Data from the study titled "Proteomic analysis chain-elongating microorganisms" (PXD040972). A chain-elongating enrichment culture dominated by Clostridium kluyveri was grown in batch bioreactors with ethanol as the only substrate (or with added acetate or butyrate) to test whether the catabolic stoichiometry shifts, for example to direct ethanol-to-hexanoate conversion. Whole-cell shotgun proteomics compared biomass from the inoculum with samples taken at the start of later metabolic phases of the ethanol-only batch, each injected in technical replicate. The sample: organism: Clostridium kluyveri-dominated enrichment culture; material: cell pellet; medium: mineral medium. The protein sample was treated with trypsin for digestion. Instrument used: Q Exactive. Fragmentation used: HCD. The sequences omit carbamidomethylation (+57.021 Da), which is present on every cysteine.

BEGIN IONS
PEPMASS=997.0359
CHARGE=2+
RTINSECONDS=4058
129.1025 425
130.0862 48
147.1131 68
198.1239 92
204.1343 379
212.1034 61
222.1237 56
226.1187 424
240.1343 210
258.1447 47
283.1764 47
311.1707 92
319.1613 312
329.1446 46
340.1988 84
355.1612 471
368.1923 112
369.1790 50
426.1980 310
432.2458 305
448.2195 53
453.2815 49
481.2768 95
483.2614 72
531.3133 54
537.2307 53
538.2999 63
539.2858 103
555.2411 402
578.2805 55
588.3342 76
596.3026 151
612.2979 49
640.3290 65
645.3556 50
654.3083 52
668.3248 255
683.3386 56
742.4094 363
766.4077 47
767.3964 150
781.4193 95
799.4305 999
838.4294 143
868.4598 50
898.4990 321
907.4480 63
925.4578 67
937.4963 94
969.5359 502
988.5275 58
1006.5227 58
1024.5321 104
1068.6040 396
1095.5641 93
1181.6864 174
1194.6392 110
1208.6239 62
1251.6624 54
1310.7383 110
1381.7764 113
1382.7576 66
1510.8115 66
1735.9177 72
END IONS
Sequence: EKPQEAEIVAVGPGGVIDGK
Estimated probability: 0.99
Modifications: none | Elemental formula: C87H145N23O30 | Calculated mass: 1992.0528 Da | Intensity explained: 84% | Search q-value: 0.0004 | Observed mass: 1992.057 Da
Peak assignments: {"y1-18": 129.1025, "y1-17": 130.0862, "y1": 147.1131, "int(PQ-28)": 198.1239, "y2": 204.1343, "int(GPG)": 212.1034, "int(PQ)": 226.1187, "b2-18": 240.1343, "b2": 258.1447, "int(VGPG)": 311.1707, "y3": 319.1613, "int(QEA)": 329.1446, "int(PQE)": 355.1612, "int(PQEA)": 426.1980, "y4": 432.2458, "b4": 483.2614, "y5": 531.3133, "b10-18^2": 539.2858, "int(PQEAE)": 555.2411, "y6": 588.3342, "b5": 612.2979, "y7": 645.3556, "int(PQEAEI)": 668.3248, "b6": 683.3386, "y8": 742.4094, "b16^2": 781.4193, "y9": 799.4305, "y18^2": 868.4598, "y10": 898.4990, "b8-18": 907.4480, "b8": 925.4578, "y11": 969.5359, "precursor-17^2": 988.5275, "b9-18": 1006.5227, "b9": 1024.5321, "y12": 1068.6040, "b10": 1095.5641, "y13": 1181.6864, "b11": 1194.6392, "b12": 1251.6624, "y14": 1310.7383, "y15": 1381.7764, "y16": 1510.8115, "y18": 1735.9177}